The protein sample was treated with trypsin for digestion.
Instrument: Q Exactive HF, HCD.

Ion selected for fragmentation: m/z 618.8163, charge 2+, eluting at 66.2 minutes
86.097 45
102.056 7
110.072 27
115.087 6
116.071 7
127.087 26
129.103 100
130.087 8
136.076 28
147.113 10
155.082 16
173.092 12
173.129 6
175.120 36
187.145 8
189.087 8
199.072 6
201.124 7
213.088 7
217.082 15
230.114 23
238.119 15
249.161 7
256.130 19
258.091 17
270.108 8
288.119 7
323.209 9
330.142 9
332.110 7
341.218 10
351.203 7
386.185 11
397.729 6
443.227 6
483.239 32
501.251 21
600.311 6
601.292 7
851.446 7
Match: no reliable match
Observed mass: 1235.618 Da